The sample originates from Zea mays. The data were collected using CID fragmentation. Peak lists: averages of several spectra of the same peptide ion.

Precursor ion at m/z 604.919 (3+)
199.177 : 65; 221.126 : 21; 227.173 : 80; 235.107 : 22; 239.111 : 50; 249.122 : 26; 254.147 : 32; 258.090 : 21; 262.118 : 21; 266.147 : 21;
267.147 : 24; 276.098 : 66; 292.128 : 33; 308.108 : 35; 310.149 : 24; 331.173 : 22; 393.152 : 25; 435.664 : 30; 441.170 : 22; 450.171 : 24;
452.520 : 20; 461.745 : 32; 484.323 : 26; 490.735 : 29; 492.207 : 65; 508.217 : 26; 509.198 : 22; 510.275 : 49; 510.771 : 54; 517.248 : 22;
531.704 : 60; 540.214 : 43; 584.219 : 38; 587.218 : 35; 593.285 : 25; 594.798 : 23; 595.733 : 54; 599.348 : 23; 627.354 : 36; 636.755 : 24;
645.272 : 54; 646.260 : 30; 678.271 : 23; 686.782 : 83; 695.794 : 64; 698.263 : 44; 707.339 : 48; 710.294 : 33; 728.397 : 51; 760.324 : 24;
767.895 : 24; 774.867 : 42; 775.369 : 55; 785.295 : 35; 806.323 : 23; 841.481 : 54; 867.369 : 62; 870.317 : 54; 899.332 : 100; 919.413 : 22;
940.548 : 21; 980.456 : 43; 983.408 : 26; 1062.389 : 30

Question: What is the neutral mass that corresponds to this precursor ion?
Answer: A neutral mass of 1811.735 Da follows from (m/z − 1.00728) × 3.

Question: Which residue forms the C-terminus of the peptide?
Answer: P (proline).

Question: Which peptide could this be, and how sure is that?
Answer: {"THAC(+57.02)GGNSNYQVTFC(+57.02)P": 0.99}

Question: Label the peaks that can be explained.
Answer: 239.111 = b2, 258.090 = y2-H2O, 276.098 = y2, 310.149 = b3, 393.152 = b8++, 441.170 = b9-H2O++, 450.171 = b9++, 508.217 = internal VTFC(+57.02), 509.198 = b5-H2O, 531.704 = b10++, 584.219 = b6, 587.218 = b11-NH3++, 595.733 = b11++, 636.755 = b12-NH3++, 645.272 = b12++, 686.782 = b13-H2O++, 695.794 = b13++, 698.263 = b7, 760.324 = b14-H2O++, 785.295 = b8, 899.332 = b9, 1062.389 = b10

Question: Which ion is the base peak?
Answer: The peak at m/z 899.332 comes from b9, that is, the first 9 residues (THACGGNSN), charge 1+.

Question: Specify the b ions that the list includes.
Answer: b2, b3, b6, b7, b8, b9, b10, b11, b12 and b13.